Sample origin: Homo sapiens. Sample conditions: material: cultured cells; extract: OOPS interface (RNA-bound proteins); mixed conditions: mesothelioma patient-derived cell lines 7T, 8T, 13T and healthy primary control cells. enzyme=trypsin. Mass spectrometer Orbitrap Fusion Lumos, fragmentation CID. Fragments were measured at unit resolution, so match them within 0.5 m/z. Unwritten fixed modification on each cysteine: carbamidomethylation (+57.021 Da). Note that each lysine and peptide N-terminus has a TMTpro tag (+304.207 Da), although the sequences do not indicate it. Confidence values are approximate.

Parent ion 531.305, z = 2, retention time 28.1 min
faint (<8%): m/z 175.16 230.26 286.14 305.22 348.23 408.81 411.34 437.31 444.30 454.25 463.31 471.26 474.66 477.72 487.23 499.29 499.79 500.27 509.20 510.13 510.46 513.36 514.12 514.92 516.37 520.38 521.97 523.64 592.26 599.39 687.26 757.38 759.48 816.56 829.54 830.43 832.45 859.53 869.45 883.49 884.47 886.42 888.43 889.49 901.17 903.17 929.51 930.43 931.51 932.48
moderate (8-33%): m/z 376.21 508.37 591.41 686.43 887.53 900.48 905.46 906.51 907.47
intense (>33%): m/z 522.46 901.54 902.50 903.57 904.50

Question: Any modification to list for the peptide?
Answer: No reportable modification.

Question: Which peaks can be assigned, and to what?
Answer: [(522.46, "precursor-18^2"), (591.41, "b(4)"), (686.43, "y(8)"), (376.21, "b(1)"), (887.53, "b(8)"), (759.48, "b(6)"), (175.16, "y(1)"), (454.25, "y(5)-17"), (599.39, "y(7)"), (463.31, "b(2)"), (816.56, "b(7)"), (471.26, "y(5)"), (286.14, "y(3)-17"), (348.23, "a(1)"), (869.45, "b(8)-18"), (592.26, "b(4) iso1"), (888.43, "b(8) iso1"), (687.26, "y(8) iso1")]

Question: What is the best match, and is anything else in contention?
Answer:
1. ASGAPAGAR | 0.99

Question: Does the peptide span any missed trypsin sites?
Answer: No.

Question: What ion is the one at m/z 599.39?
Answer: Peak m/z 599.39 -> y(7): the last 7 residues (GAPAGAR), charge 1+.

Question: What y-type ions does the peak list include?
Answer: y1, y5, y7 and y8.

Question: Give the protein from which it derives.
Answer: Nucleolar protein 14 (NOP14, P78316), residues 13 to 21.